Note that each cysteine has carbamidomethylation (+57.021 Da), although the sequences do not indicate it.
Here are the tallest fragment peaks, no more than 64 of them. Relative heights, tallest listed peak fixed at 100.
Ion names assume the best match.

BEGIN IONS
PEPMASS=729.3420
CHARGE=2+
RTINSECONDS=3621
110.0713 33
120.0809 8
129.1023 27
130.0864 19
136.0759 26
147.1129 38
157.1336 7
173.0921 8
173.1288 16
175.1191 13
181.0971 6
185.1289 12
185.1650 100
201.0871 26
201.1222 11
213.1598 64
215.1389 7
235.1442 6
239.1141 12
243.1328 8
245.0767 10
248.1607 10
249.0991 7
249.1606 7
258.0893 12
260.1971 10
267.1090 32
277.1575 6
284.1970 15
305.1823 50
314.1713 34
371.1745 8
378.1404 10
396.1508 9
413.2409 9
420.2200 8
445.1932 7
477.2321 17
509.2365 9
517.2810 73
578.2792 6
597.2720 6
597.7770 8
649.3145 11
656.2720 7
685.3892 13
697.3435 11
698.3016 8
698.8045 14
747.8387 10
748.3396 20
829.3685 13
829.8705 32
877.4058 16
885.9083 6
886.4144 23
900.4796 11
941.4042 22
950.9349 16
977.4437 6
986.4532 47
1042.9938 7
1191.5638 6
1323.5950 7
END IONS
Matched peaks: 110.0713 (Imm-H), 129.1023 (y(1)-H2O), 130.0864 (y(1)-NH3), 147.1129 (y(1)), 239.1141 (a(2)), 249.0991 (b(2)-H2O), 260.1971 (y(2)), 267.1090 (b(2)), 371.1745 (int(PCL)), 378.1404 (b(3)-H2O), 396.1508 (b(3)), 509.2365 (b(4)), 517.2810 (y(4)), 656.2720 (b(5)), 697.3435 (prec-CH4SO++), 877.4058 (b(8)-CH4SO), 941.4042 (b(8))
Sequences that fit:
1) HEELM(ox)LGDPCLK (high, 99%)
Molecular formula: C61H100N16O21S2
Calculated mass: 1456.6690 Da
Intensity explained: 31%
Cleavages seen: 7 of 11
Stretches of unproven order: H1-E2, L6-D8, P9-C10
Further peaks fit a co-eluting peptide: VLAELYVSDREGSDATGDGTK, charge 3, m/z 728.35; its peaks: 213.1598 (b(2)), 248.1607 (y(2)), 284.1970 (b(3)), 305.1823 (y(3)), 413.2409 (b(4)), 477.2321 (y(5)), 578.2792 (y(6)), 649.3145 (y(7))

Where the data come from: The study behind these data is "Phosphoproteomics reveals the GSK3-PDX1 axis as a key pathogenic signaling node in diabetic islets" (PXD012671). Species listed for the study: Homo sapiens and Mus musculus. The sample: material: pancreatic islets. The protein sample was treated with trypsin for digestion. Instrument = Q Exactive; fragmentation = HCD.